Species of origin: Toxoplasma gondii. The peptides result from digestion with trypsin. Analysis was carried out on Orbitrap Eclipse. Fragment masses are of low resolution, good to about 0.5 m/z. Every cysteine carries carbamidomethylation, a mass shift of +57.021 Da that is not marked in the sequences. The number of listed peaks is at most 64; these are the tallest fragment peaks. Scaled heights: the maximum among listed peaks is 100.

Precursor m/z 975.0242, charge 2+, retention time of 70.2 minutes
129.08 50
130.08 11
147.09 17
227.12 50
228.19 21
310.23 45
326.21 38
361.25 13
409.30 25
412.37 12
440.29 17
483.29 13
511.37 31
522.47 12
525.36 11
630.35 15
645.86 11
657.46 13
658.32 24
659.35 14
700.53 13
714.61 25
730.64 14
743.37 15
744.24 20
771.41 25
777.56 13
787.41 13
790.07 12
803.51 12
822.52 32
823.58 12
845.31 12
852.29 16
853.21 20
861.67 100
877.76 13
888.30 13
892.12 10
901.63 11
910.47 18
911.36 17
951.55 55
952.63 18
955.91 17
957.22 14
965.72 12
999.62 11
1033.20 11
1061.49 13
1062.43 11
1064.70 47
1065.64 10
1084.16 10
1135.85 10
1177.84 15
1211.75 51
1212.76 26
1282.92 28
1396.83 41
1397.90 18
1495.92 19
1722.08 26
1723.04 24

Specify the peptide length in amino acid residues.
The peptide has 17 residues.

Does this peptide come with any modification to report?
No reportable modification.

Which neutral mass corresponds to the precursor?
Evaluating 2 × (m/z − 1.00728) gives 1948.034 Da.

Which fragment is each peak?
147.09: y1
310.23: y2
409.30: y3
522.47: y4
822.52: y7
951.55: y8
1064.70: y9
1211.75: y10
1282.92: y11
1396.83: y12
1495.92: y13
1722.08: y15
861.67: y15^2+
714.61: b13^2+
129.08: y1-H2O
525.36: a5
823.58: y7 isotope
952.63: y8 isotope
1065.64: y9 isotope
1212.76: y10 isotope
1397.90: y12 isotope
1723.04: y15 isotope

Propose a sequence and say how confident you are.
KVPEVNAFIEGNEIVYK (near certain, 99%)

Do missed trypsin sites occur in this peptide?
1 found, after K1.